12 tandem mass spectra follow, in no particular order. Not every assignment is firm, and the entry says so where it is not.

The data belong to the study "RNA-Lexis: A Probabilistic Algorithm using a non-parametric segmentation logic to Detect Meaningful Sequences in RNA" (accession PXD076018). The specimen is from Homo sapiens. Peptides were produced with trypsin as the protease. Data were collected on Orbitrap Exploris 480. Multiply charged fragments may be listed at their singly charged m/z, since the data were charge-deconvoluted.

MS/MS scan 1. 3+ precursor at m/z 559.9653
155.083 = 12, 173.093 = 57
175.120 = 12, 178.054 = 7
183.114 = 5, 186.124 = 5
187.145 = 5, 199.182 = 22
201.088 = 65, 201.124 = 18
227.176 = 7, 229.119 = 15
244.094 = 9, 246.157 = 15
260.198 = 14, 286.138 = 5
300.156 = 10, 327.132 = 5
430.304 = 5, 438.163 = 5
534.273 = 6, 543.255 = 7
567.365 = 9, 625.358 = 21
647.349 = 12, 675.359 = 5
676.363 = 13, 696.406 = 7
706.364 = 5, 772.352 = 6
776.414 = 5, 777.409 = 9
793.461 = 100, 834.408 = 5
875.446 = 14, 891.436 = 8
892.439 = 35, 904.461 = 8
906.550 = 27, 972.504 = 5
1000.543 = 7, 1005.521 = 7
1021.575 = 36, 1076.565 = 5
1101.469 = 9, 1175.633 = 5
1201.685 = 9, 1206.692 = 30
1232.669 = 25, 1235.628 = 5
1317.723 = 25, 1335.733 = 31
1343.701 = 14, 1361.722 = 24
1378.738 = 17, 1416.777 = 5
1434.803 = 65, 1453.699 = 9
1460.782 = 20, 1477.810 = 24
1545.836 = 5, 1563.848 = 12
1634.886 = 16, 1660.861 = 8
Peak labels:
793.46 → y7
201.09 → b2
173.09 → a2
1021.58 → y9
906.55 → y8
1232.67 → y11-NH3
1361.72 → y12-NH3
1477.81 → y13
625.36 → y11²⁺
1460.78 → y13-NH3
201.12 → int. EV-CO
1378.74 → y12
229.12 → int. EV
260.20 → y2
300.16 → b3
567.37 → y5
696.41 → y6
534.27 → int. PEHAV
772.35 → b7
430.30 → y4
Putative peptide: AEVEGK[Carbamyl]DLPEHAVLK, probability 0.85
Cleavages seen: 10 of 14; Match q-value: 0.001; Taxon: Homo sapiens; Neutral mass: 1676.874 Da

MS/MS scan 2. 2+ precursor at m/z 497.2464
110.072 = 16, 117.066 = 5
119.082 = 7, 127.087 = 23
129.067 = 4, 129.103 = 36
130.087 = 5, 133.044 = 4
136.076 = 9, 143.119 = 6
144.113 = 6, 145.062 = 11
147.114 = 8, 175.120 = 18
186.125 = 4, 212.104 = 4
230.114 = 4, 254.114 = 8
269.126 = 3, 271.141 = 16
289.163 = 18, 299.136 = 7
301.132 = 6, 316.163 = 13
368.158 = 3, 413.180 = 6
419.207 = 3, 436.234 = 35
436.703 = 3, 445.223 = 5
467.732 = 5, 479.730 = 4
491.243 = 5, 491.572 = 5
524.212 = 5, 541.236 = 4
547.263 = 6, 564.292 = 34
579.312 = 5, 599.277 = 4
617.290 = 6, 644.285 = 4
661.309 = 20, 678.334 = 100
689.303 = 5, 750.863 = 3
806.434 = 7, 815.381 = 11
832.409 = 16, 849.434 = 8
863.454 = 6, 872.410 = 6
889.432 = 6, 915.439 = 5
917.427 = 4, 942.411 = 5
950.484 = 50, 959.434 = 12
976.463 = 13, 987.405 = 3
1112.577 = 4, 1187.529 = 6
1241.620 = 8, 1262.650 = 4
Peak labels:
678.33 → y5
436.23 → y3
564.29 → y4
661.31 → y5-NH3
175.12 → y1
289.16 → y2
832.41 → y6-NH3
316.16 → b3
145.06 → b2
849.43 → y6
299.14 → b3-NH3
413.18 → b4-NH3
547.26 → y4-NH3
889.43 → y7-NH3
117.07 → a2
445.22 → y7-NH3²⁺
541.24 → b5-NH3
419.21 → y3-NH3
Putative peptide: SGK[Carbamyl]NQFNR, probability 0.85
Cleavages seen: 6 of 7; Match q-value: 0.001; Taxon: Homo sapiens; Neutral mass: 992.478 Da

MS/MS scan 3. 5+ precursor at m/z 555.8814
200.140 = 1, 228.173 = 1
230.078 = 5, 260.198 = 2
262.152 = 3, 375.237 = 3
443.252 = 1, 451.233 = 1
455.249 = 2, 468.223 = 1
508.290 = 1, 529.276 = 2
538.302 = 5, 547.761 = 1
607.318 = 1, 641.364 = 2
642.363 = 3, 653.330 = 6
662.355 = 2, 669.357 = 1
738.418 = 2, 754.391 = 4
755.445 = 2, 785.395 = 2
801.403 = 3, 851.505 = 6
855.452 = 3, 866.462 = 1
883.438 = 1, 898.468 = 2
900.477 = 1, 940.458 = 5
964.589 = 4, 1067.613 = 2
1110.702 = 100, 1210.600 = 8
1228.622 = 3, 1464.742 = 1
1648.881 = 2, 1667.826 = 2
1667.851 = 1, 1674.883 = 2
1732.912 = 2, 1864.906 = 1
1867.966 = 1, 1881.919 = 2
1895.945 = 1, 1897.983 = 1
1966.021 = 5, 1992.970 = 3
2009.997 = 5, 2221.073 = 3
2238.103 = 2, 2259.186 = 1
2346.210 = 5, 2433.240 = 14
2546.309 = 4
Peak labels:
2433.24 → y22
653.33 → y5
2346.21 → y21
1966.02 → y17
2010.00 → b19
538.30 → y4
230.08 → b2
2546.31 → y23
375.24 → y3
262.15 → y2
1992.97 → b19-NH3
2221.07 → b21-NH3
1674.88 → y14
2238.10 → b21
1881.92 → b18
1864.91 → b18-NH3
2259.19 → y20
866.46 → y15²⁺
1464.74 → y12
Putative peptide: NN[Deamidated]ISSGHVPHGPLTRPSEQLDYLSR, probability 0.55 / N[Deamidated]NISSGHVPHGPLTRPSEQLDYLSR, probability 0.45
The peaks do not settle the modification site.
Taxon: Homo sapiens; Neutral mass: 2774.371 Da

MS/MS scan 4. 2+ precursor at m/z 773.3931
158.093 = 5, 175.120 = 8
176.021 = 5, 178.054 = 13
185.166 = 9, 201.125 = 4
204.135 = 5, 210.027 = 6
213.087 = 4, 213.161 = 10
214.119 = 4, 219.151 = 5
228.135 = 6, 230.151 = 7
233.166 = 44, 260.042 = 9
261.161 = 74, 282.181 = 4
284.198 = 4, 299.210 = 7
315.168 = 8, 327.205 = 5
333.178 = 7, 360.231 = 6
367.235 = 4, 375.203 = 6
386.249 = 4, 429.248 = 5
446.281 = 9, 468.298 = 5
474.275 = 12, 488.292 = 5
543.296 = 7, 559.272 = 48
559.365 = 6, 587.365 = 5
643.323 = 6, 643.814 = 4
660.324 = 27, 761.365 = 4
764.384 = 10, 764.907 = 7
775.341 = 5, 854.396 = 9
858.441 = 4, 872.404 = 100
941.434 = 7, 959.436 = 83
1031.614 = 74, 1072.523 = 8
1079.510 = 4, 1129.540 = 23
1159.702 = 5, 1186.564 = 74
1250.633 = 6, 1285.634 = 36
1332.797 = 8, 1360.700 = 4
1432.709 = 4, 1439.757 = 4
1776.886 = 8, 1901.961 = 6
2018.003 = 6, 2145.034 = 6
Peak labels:
872.40 → y7
959.44 → y8
261.16 → b2
1186.56 → y11
559.27 → y4
233.17 → a2
1285.63 → y12
660.32 → y5
1129.54 → y10
474.28 → b5
764.38 → parent-H2O²⁺
446.28 → a5
854.40 → y7-H2O
315.17 → y2-H2O
1072.52 → y9
333.18 → y2
941.43 → y8-H2O
360.23 → b3
643.32 → y12²⁺
559.37 → a6
228.14 → int. GGL
775.34 → y6
204.14 → y1
587.37 → b6
327.21 → int. VGGL
214.12 → int. VGG
201.13 → int. LS
213.09 → int. PD
1432.71 → y13
Putative peptide: IFVGGLSPDTPEEK[Carbamidomethyl], probability 0.60 / IFVGGLSPDTPEE[Carbamidomethyl]K, probability 0.10
The peaks do not settle the modification site.
Neutral mass: 1544.772 Da

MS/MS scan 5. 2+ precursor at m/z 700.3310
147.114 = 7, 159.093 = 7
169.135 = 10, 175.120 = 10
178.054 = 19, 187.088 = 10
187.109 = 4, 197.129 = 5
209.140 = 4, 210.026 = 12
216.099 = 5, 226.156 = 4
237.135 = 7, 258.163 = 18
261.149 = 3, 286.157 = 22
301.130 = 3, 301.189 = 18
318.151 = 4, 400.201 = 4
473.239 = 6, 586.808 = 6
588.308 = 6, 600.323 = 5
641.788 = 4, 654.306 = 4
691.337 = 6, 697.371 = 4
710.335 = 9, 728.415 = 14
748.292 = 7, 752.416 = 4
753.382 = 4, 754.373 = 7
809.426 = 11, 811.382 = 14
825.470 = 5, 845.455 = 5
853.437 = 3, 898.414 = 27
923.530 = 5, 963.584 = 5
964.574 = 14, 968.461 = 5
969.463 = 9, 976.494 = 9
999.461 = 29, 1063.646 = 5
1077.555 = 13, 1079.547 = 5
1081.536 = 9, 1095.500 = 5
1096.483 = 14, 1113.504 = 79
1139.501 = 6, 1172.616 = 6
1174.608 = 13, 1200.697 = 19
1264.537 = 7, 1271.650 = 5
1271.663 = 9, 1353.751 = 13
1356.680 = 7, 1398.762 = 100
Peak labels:
1113.50 → y9
999.46 → y8
898.41 → y7
286.16 → b2
258.16 → a2
811.38 → y6
1096.48 → y9-NH3
175.12 → y1
710.34 → y5
159.09 → imm(W)
1095.50 → y9-H2O
400.20 → b3
641.79 → y10-NH3²⁺
Putative peptide: VWNTSTC[Carbamidomethyl]EFVR picked at isotope +1, probability 0.99
Cleavages seen: 6 of 10; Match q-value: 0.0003; Taxon: Homo sapiens; Neutral mass: 1398.647 Da (M+1 peak)

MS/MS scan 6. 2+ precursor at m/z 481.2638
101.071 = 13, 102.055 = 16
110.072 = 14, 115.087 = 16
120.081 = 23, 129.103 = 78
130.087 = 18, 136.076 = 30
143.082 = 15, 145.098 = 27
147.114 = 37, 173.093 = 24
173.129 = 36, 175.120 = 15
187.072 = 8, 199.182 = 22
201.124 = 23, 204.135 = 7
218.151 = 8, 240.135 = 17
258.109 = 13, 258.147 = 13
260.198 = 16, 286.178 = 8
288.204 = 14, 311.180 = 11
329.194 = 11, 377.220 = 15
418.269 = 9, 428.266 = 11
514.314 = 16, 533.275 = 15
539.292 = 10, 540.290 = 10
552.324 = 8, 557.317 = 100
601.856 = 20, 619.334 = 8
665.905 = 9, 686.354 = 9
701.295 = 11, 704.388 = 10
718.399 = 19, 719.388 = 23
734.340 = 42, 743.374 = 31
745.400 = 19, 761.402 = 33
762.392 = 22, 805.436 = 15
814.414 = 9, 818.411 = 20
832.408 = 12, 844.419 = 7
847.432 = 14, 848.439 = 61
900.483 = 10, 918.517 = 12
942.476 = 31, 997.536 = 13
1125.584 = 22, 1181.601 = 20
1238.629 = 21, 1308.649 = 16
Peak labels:
557.32 → y4
848.44 → y7
173.13 → a2
761.40 → y6
201.12 → b2
120.08 → imm(F)
240.14 → b3-H2O
175.12 → y1
258.15 → b3
704.39 → y5
540.29 → y4-NH3
Putative peptide: ISGFPK[Carbamyl]NR, probability 0.90
Cleavages seen: 5 of 7; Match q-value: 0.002; Neutral mass: 960.513 Da

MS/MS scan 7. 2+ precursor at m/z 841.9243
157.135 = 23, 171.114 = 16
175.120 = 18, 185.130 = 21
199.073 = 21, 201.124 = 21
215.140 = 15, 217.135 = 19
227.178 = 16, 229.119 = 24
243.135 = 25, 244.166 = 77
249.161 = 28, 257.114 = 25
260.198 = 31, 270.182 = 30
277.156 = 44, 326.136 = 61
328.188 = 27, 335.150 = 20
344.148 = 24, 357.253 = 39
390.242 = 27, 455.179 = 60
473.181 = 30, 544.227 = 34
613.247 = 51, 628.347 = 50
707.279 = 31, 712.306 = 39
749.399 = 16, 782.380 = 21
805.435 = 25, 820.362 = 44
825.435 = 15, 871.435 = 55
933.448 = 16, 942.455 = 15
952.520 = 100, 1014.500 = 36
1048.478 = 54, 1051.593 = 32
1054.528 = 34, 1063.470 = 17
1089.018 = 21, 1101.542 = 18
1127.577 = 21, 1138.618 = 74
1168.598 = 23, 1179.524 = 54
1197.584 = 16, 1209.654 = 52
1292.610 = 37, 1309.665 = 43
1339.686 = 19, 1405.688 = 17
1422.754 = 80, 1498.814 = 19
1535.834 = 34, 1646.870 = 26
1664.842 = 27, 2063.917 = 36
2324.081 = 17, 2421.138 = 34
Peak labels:
1179.52 → y10
1048.48 → y9
820.36 → y7
277.16 → b2
1292.61 → y11
707.28 → y6
249.16 → a2
390.24 → b3
335.15 → y2
175.12 → y1
1405.69 → y12
933.45 → y8
749.40 → b6
Putative peptide: YILLMDIIAADDC[Carbamidomethyl]R picked at isotope +1, probability 0.99
Cleavages seen: 9 of 13; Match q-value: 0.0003; Taxon: Homo sapiens; Neutral mass: 1681.834 Da (M+1 peak)

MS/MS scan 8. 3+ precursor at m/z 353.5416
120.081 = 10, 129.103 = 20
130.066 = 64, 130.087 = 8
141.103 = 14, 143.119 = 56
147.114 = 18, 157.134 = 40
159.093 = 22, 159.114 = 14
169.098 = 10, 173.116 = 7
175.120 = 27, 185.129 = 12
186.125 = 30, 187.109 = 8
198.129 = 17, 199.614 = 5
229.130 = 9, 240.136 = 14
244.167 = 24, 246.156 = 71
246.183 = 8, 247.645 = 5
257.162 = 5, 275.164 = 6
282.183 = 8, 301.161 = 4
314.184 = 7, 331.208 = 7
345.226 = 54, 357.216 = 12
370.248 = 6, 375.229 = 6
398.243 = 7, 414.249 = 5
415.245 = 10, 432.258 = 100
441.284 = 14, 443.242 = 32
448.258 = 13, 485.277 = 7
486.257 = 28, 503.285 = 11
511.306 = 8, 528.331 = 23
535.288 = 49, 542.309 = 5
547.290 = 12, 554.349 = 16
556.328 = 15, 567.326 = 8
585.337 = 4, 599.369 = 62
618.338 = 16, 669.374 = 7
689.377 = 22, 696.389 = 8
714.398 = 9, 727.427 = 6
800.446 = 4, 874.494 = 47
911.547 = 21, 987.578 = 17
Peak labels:
432.26 → y4
246.16 → y2
345.23 → y3
874.49 → y7
157.13 → a2
443.24 → int. K[Carbamidomethyl]AW
175.12 → y1
159.09 → imm(W)
689.38 → y6
987.58 → y8
618.34 → y5
556.33 → int. LK[Carbamidomethyl]AW
159.11 → int. SV-CO
441.28 → b4
185.13 → b2
169.10 → int. SV-H2O
229.13 → y2-NH3
714.40 → b6
187.11 → int. SV
696.39 → b6-H2O
173.12 → y3²⁺
314.18 → b5²⁺
370.25 → b3
257.16 → int. K[Carbamidomethyl]A
414.25 → y4-H2O
301.16 → y5-NH3²⁺
Putative peptide: ALK[Carbamidomethyl]AWSVAR, probability 0.80 / [Carbamidomethyl]-ALKAWSVAR, probability 0.05
The peaks do not settle the modification site.
Taxon: Bos taurus; Neutral mass: 1057.603 Da

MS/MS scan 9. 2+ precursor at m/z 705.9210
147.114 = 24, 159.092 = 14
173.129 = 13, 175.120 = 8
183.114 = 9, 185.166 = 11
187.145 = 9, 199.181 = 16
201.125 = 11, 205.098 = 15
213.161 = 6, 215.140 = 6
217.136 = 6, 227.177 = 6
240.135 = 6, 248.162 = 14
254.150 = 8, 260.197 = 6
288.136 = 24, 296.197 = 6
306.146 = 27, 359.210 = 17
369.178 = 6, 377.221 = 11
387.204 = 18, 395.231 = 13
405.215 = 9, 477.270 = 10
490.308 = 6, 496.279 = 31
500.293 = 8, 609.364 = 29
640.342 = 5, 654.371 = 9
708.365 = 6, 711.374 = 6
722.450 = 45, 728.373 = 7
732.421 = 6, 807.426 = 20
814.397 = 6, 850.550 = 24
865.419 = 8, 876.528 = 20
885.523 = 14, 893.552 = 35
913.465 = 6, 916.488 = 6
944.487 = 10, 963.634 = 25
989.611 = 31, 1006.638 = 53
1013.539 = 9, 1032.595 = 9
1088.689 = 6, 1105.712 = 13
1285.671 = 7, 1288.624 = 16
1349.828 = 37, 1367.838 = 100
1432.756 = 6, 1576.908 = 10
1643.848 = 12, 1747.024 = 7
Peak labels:
1006.64 → y8
722.45 → y6
893.55 → y7
496.28 → y4
989.61 → y8-NH3
609.36 → y5
306.15 → b3
288.14 → b3-H2O
147.11 → y1
876.53 → y7-NH3
387.20 → b4-H2O
199.18 → int. II-CO
205.10 → b2
248.16 → y2
395.23 → y3
1105.71 → y9
173.13 → int. TV-CO
201.13 → int. TV
377.22 → y3-H2O
185.17 → int. VL-CO
405.22 → b4
187.15 → int. IT-CO
183.11 → int. TV-H2O
500.29 → b5-H2O
227.18 → int. II
213.16 → int. VL
215.14 → int. IT
Putative peptide: FGTVLK[Carbamyl]IITFTK, probability 0.90
Cleavages seen: 10 of 11; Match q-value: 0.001; Neutral mass: 1409.827 Da

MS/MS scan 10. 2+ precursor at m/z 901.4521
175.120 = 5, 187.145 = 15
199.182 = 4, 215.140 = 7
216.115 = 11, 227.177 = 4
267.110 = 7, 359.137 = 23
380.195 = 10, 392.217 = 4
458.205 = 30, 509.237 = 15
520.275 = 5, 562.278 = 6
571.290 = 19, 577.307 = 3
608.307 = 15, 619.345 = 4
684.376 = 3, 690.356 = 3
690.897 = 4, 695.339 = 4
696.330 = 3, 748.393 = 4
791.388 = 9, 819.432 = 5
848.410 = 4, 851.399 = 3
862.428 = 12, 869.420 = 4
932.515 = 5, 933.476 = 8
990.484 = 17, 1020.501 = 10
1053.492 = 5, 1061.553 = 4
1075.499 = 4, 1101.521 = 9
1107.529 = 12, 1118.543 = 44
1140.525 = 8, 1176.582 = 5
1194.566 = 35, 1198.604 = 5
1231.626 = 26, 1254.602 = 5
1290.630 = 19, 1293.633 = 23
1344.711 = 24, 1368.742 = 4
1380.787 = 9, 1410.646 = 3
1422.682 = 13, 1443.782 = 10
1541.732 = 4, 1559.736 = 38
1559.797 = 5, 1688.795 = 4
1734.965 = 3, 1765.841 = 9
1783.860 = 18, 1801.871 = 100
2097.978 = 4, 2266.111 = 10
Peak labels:
1118.54 → y9
458.21 → b3
1231.63 → y10
1344.71 → y11
359.14 → b2
571.29 → b4
990.48 → y8
862.43 → y7
216.12 → a1
1443.78 → y12
1101.52 → y9-NH3
791.39 → y6
562.28 → y4
175.12 → y1
684.38 → b5
Putative peptide: [Carbamidomethyl]-WDVLIQQATQC[Carbamidomethyl]LNR, probability 0.75
Neutral mass: 1800.890 Da

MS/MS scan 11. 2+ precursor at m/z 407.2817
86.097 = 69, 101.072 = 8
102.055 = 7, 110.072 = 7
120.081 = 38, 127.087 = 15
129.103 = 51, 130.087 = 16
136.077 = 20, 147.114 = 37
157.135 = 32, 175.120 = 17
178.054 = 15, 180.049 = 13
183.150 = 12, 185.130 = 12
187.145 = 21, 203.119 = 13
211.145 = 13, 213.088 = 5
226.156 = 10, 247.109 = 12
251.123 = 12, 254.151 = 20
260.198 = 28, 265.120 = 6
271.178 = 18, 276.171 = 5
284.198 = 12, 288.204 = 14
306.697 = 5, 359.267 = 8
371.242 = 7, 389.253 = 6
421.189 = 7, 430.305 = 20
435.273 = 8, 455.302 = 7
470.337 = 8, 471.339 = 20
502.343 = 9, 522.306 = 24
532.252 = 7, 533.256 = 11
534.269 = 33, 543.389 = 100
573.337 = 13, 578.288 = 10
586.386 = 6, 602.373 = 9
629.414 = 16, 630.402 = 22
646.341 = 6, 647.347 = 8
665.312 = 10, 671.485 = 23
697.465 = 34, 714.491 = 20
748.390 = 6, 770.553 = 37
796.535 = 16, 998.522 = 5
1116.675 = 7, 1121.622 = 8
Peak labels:
543.39 → y5
86.10 → imm(L/I)
129.10 → y1-H2O
147.11 → y1
697.47 → y6-NH3
260.20 → y2
714.49 → y6
254.15 → b2-NH3
430.31 → y4
271.18 → b2
130.09 → y1-NH3
284.20 → int. LAV
359.27 → y3
455.30 → b4
Putative peptide: VK[Carbamyl]LAVLK, probability 0.75 / [Carbamyl]-VKLAVLK, probability 0.15
The peaks do not settle the modification site.
Taxon: Homo sapiens; Neutral mass: 812.549 Da

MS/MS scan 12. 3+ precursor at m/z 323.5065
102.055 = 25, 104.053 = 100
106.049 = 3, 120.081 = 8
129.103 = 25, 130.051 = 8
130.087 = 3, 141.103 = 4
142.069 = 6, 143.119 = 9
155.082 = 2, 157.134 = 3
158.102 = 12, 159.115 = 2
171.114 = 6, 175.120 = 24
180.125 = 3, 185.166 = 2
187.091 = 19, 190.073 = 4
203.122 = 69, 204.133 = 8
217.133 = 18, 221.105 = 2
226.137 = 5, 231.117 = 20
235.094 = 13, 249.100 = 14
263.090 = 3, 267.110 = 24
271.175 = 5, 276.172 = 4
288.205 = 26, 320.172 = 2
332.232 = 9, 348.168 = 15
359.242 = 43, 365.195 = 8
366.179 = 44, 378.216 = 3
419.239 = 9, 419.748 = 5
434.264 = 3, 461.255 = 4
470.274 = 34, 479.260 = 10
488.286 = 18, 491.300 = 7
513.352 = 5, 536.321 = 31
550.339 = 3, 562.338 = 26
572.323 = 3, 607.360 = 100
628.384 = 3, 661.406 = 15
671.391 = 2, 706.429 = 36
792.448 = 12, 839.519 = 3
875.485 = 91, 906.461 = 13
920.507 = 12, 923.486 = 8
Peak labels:
104.05 → imm(M)
607.36 → y5
706.43 → y6
536.32 → y4
129.10 → y1-H2O
235.09 → a2
332.23 → y2
419.24 → y7²⁺
120.08 → imm(F)
461.26 → int. AGFK[Carbamidomethyl]
263.09 → b2
130.09 → y1-NH3
Putative peptide: MMVAGFK[Carbamidomethyl]K, probability 0.75
Neutral mass: 967.498 Da